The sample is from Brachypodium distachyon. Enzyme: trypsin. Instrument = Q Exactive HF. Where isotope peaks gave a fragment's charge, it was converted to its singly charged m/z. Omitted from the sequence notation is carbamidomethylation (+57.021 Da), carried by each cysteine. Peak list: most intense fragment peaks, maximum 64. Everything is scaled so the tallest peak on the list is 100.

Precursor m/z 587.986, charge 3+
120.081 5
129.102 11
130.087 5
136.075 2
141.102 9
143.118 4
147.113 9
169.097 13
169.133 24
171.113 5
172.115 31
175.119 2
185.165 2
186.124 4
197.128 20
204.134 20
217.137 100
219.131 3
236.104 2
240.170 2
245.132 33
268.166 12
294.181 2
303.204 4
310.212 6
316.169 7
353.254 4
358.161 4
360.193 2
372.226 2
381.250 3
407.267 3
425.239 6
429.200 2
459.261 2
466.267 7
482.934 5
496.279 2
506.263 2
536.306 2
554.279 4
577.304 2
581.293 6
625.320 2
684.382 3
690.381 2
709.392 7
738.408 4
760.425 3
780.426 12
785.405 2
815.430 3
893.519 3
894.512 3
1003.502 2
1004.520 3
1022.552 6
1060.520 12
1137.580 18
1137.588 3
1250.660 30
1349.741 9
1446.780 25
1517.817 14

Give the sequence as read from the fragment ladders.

The precursor at m/z 587.986 with charge 3+ has a neutral mass of 1760.936 Da.

Reading the y ions from the C-terminus, with water plus a proton (19.018) as the start:
y1 147.113: +128.095 = K
y2 204.134: +57.021 = G
y3 303.204: +99.070 = V
y4 466.267: +163.063 = Y
y5 581.293: +115.026 = D
y6 709.392: +128.099 = K
y7 780.426: +71.034 = A
y9 1022.552: +242.126 = maybe E + L/I, or K + N; order not shown
y10 1137.580: +115.028 = D
y11 1250.660: +113.080 = L/I
y12 1349.741: +99.081 = V
y13 1446.780: +97.039 = P
y14 1517.817: +71.037 = A
Delta (MH+ - last y): 244.13 = maybe F + P, or L/I + M; order not shown

The b-ion series, read from the N-terminus, with a start of 1.007 (one proton):
b2 245.132: +244.125 = maybe F + P, or L/I + M; order not shown
b3 316.169: +71.037 = A

Together the steps give <244.125>APVLD<242.126>AKDYVGK, with each open stretch written as its mass. Mass does not tell L from I, so L stands for either.

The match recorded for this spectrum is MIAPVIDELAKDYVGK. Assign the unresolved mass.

MI accounts for the 244.125 gap (calc. 244.125).
EL accounts for the 242.126 gap (calc. 242.127).
Peptide mass: 1760.938 Da (calculated).

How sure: 99%
Peak assignments: {"y1-H2O": 129.102, "y1-NH3": 130.087, "immonium Y": 136.075, "int AP-CO": 141.102, "y1": 147.113, "int AP": 169.097, "int PV-CO": 169.133, "y2-H2O": 186.124, "int PV": 197.128, "y2": 204.134, "a2": 217.137, "b2": 245.132, "int APV": 268.166, "y3": 303.204, "int PVI": 310.212, "b3": 316.169, "int IDE": 358.161, "int IAPV": 381.250, "int PVID": 425.239, "int DELA": 429.200, "y4": 466.267, "y13(3+)": 482.934, "int KDYV": 506.263, "int PVIDE": 554.279, "y5": 581.293, "y6": 709.392, "y7": 780.426, "y9": 1022.552, "y10": 1137.580, "y11": 1250.660, "y12": 1349.741, "y13": 1446.780, "y14": 1517.817}